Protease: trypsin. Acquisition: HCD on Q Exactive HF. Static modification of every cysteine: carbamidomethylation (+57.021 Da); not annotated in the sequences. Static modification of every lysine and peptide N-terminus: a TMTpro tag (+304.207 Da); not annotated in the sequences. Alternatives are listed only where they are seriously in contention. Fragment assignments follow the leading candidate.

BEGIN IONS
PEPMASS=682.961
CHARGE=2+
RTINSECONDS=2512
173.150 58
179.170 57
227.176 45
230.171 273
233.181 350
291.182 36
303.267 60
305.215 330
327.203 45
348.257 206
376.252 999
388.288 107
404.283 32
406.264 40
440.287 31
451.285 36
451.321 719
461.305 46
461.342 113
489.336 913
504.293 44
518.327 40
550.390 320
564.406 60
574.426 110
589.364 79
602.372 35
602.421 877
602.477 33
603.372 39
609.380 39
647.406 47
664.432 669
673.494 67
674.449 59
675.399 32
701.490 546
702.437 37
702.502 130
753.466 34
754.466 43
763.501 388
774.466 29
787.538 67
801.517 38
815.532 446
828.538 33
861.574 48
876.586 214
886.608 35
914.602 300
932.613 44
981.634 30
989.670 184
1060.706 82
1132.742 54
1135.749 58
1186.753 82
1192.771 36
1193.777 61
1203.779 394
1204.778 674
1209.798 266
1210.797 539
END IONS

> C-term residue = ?
Lysine (K)

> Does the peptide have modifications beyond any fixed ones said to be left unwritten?
Nope.

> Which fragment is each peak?
m/z 227.176: internal LL
m/z 305.215: cleaved tag
m/z 327.203: internal LVN
m/z 348.257: a1
m/z 376.252: b1
m/z 440.287: internal LLVN
m/z 451.321: y1
m/z 461.342: a2
m/z 489.336: b2
m/z 550.390: y2
m/z 574.426: a3
m/z 602.421: b3
m/z 647.406: y3-NH3
m/z 664.432: y3
m/z 673.494: a4
m/z 674.449: parent-NH3²⁺
m/z 701.490: b4
m/z 763.501: y4
m/z 787.538: a5
m/z 815.532: b5
m/z 876.586: y5
m/z 886.608: a6
m/z 914.602: b6
m/z 989.670: y6

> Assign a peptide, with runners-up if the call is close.
  ALLVNVK (very strong)

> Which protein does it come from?
Phosphatidylinositol 4,5-bisphosphate 3-kinase catalytic subunit delta isoform (PIK3CD, O00329), residues 189 to 195.

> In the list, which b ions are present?
b1, b2, b3, b4, b5 and b6.

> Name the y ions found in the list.
y1, y2, y3, y4, y5 and y6.